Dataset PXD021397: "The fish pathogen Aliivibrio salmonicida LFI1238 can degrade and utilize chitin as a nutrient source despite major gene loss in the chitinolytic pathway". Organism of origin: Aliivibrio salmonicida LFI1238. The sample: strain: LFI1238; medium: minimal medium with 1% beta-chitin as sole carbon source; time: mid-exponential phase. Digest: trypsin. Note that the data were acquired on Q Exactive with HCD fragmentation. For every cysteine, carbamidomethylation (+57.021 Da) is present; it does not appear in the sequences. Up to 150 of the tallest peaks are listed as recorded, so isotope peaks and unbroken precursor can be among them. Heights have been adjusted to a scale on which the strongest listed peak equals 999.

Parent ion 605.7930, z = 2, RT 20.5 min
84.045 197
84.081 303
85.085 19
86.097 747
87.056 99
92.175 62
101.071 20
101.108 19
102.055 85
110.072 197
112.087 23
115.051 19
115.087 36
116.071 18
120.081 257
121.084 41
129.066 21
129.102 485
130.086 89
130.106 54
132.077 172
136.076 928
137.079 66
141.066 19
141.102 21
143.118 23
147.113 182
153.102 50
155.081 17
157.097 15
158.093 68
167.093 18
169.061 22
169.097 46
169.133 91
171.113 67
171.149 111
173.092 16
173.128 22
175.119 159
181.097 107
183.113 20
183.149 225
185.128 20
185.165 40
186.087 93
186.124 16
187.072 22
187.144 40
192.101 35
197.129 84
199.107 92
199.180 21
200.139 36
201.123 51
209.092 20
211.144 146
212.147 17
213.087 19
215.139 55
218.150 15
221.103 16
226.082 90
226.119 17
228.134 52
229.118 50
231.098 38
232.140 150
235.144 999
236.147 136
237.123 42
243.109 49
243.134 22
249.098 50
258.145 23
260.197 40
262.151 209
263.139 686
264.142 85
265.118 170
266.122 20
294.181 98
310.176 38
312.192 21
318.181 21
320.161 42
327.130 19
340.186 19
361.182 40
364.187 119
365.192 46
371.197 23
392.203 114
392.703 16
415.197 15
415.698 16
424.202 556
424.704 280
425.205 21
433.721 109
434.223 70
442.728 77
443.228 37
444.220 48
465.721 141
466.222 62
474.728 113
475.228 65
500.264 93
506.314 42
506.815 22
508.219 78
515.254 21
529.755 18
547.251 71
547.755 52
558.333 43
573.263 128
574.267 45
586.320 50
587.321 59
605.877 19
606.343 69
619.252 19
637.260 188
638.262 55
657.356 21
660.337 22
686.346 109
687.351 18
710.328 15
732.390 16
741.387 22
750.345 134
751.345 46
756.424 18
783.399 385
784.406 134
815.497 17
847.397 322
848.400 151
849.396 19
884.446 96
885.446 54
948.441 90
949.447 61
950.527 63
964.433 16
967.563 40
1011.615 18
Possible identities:
1. VYTPLEM[+15.9949]EGR	99%
Mods: oxidation on M7; Error: +1.2 ppm; Matched intensity: 67%; Bond coverage: 8 of 9; Order not shown by the fragments: V1-Y2
Peak identities: y1 = 175.119, y2 = 232.140, y3 = 361.182, y4 = 508.219, y5 = 637.260, y6 = 750.345, y7 = 847.397, y7 2+ = 424.202, y8 = 948.441, y8 2+ = 474.728, b2 = 263.139, b3 = 364.187, y1-NH3 = 158.093, y4-CH4SO = 444.220, y5-CH4SO = 573.263, y5-H2O = 619.252, y6-CH4SO = 686.346, y7-CH4SO = 783.399, y7-CH4SO 2+ = 392.203, y7-H2O 2+ = 415.197, y8-CH4SO = 884.446, y8-CH4SO 2+ = 442.728, y8-H2O 2+ = 465.721, y9-H2O 2+ = 547.251, a2 = 235.144, int(EG-H2O) = 169.061, int(TP-CO) = 171.113, int(TP-H2O) = 181.097, int(PL-CO) = 183.149, int(EG) = 187.072, int(TP) = 199.107, int(PL) = 211.144, int(LE-CO) = 215.139, int(YT-CO) = 237.123, int(LE) = 243.134, int(YT) = 265.118, int(TPL-H2O) = 294.181, int(TPL) = 312.192, int(PLE) = 340.186, immonium E-H2O = 84.045, immonium L/I = 86.097, immonium E = 102.055, immonium R-NH3 = 112.087, immonium Y = 136.076, immonium Y 13C = 137.079, int(PL) 13C = 212.147, a2 13C = 236.147, b2 13C = 264.142, int(YT) 13C = 266.122, b3 13C = 365.192, y7-CH4SO 2+ 13C = 392.703, y7-H2O 2+ 13C = 415.698, y7 2+ 13C = 424.704, y7 2+ 13C2 = 425.205, y8-CH4SO 2+ 13C = 443.228, y8-H2O 2+ 13C = 466.222, y8 2+ 13C = 475.228, y9-H2O 2+ 13C = 547.755, y5-CH4SO 13C = 574.267, y5 13C = 638.262, y6-CH4SO 13C = 687.351, y6 13C = 751.345, y7-CH4SO 13C = 784.406, y7 13C = 848.400, y7 13C2 = 849.396, y8-CH4SO 13C = 885.446, y8 13C = 949.447